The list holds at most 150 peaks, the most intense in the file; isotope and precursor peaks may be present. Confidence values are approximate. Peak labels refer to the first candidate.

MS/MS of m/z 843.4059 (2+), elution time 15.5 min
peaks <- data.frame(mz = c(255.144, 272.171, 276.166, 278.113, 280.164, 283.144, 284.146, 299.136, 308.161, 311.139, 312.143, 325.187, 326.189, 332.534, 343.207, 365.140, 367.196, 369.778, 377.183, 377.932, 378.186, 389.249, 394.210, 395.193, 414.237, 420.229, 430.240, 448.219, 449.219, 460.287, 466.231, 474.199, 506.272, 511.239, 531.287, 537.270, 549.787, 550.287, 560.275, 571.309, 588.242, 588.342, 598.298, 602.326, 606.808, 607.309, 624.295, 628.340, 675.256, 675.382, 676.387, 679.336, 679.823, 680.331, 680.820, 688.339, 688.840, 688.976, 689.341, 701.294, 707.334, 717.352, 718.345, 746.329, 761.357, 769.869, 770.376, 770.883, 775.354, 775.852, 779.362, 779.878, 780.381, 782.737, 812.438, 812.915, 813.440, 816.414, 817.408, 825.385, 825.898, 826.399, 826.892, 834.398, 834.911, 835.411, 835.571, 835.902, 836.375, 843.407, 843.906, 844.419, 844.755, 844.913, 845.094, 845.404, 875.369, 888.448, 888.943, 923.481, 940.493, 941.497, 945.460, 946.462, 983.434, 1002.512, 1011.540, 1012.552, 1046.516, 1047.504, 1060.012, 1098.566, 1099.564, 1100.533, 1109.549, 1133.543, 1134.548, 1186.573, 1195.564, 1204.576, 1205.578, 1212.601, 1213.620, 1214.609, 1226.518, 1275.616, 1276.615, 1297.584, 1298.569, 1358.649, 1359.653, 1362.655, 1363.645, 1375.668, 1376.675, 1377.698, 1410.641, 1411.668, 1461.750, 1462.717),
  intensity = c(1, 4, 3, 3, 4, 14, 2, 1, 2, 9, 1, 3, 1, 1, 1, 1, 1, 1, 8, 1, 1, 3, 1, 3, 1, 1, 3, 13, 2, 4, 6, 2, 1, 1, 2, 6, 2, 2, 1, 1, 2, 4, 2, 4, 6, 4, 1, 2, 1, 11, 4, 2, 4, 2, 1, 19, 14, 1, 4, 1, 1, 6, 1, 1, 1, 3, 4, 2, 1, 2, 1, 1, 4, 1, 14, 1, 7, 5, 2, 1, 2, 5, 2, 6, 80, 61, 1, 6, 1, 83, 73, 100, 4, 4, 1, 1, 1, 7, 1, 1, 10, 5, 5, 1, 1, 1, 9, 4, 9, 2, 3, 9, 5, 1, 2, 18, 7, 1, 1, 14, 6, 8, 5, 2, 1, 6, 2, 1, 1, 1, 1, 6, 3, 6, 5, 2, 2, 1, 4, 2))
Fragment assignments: y2+ 276.166 | a2+ 283.144 | a2+ isotope 284.146 | b2+ 311.139 | b2+ isotope 312.143 | y3+ 389.249 | internal QALT 414.237 | y4+ 460.287 | b3+ 474.199 | y9++ 506.272 | y10++ 549.787 | y10++ isotope 550.287 | b4+ 588.242 | y5+ 588.342 | y11-NH3++ 598.298 | y11++ 606.808 | y11++ isotope 607.309 | y6+ 675.382 | y6+ isotope 676.387 | y12-H2O++ 679.336 | y12-NH3++ 679.823 | y12++ 688.339 | y12++ isotope 688.840 | y12++ 2nd isotope 689.341 | y13-NH3++ 761.357 | y13++ 769.869 | y13++ isotope 770.376 | y13++ 2nd isotope 770.883 | y7+ 812.438 | y7+ isotope 813.440 | precursor-H2O++ 834.398 | precursor++ 843.407 | precursor++ isotope 843.906 | y8-NH3+ 923.481 | y8+ 940.493 | y8+ isotope 941.497 | y9+ 1011.540 | y9+ isotope 1012.552 | y10+ 1098.566 | y10+ isotope 1099.564 | y11-NH3+ 1195.564 | y11+ 1212.601 | b10+ 1226.518 | y12-NH3+ 1358.649 | y12-NH3+ isotope 1359.653 | y12+ 1375.668 | y12+ isotope 1376.675 | b12+ 1410.641
Candidate peptides: {"FYYNSAQHSQALTR": "99%"}
Mass error: +0.9 ppm; Backbone bonds with an ion: 12 of 13; Observed mass: 1684.797 Da; Order taken from the database: T13-R14

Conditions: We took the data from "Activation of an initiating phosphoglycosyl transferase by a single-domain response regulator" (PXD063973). The origin of the sample is Myxococcus xanthus DK 1622. The sample: strain: DK1622 background; material: cells. The digest was prepared with trypsin. The instrument was Orbitrap Exploris 480, and the fragmentation method was HCD.